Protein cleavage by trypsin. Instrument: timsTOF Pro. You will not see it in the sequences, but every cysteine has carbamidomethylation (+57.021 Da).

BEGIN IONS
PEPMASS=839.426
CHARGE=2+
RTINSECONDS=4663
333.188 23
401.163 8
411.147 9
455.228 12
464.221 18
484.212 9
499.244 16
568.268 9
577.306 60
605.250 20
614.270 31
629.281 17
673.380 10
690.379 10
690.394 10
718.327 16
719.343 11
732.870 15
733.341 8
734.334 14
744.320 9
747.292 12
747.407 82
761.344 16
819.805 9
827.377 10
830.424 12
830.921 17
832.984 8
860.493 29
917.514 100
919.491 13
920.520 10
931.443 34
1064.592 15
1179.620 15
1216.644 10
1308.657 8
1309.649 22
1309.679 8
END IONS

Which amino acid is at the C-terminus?
R (arginine).

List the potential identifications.
1. NVGVEDFGLGLLMASR - 99%

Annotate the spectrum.
333.188 = y3, 464.221 = y4, 577.306 = y5, 690.394 = y6, 747.407 = y7, 860.493 = y8, 917.514 = y9, 1064.592 = y10, 1179.620 = y11, 1308.657 = y12, 732.870 = y14^2+, 499.244 = b5, 614.270 = b6, 761.344 = b7, 931.443 = b9, 744.320 = b7-NH3, 733.341 = a7, 830.424 = parent-H2O^2+, 830.921 = parent-NH3^2+, 401.163 = internal-GVED

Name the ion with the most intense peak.
mz=917.514; ion=y9; description=the last 9 residues (GLGLLMASR), charge 1+

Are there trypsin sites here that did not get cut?
No site was missed.

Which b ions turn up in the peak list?
b5, b6, b7 and b9.

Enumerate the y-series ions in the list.
y3, y4, y5, y6, y7, y8, y9, y10, y11, y12 and y14.